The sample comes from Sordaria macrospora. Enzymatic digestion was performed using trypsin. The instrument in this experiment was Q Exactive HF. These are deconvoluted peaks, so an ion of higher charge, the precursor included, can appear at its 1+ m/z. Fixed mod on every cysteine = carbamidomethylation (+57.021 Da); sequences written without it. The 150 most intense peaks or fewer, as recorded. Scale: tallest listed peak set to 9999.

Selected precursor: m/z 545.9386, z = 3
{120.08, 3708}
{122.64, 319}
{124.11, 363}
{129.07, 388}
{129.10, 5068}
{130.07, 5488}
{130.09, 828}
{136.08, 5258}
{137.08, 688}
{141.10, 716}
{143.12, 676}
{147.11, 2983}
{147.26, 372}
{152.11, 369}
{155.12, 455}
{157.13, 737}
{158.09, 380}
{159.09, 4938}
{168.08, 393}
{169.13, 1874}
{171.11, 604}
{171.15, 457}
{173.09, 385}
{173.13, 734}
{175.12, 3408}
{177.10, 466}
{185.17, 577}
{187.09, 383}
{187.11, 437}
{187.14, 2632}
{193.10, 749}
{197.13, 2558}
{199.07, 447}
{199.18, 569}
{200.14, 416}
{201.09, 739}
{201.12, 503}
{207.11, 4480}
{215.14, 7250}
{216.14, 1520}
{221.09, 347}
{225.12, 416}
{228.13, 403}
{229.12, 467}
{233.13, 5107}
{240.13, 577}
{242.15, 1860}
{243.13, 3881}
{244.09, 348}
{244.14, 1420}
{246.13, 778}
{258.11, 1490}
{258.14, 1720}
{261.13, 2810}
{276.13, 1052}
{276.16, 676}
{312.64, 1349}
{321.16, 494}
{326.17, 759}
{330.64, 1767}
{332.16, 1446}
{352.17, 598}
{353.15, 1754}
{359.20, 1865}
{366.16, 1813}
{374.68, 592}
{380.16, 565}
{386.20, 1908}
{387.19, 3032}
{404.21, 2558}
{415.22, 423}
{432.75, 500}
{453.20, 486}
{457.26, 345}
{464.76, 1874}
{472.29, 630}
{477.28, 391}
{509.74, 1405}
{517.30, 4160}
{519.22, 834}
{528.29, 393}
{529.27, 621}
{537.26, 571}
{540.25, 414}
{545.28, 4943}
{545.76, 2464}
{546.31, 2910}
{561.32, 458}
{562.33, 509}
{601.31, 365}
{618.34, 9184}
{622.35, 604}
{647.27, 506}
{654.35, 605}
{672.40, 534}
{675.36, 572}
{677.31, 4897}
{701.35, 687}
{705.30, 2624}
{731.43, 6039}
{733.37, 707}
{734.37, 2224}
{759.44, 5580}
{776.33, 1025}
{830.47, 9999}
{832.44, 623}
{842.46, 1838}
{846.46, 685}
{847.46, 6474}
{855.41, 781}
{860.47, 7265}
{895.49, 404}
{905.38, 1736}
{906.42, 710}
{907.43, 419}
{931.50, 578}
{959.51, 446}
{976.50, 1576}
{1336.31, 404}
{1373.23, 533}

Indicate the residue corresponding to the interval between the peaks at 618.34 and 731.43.
A difference of 113.09 is observed; it matches leucine or isoleucine (L/I), residue mass 113.08.

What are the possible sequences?
M[+15.9949]KENWAELTLQEK
Confidence: 99%

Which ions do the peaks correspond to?
129.10 -> y1-H2O, 130.09 -> y1-NH3, 147.11 -> y1, 159.09 -> imm(W), 258.14 -> y2-H2O, 276.16 -> y2, 353.15 -> b5²⁺, 380.16 -> b6-NH3²⁺, 386.20 -> y3-H2O, 387.19 -> y3-NH3, 404.21 -> y3, 415.22 -> int(AELT), 453.20 -> b7²⁺, 457.26 -> y8-H2O²⁺, 509.74 -> b8²⁺, 517.30 -> y4, 519.22 -> b4, 601.31 -> y5-NH3, 618.34 -> y5, 677.31 -> a5, 705.30 -> b5, 731.43 -> y6, 776.33 -> b6, 842.46 -> y7-H2O, 860.47 -> y7, 905.38 -> b7, 931.50 -> y8

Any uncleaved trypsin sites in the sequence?
1, on the C-terminal side of K2.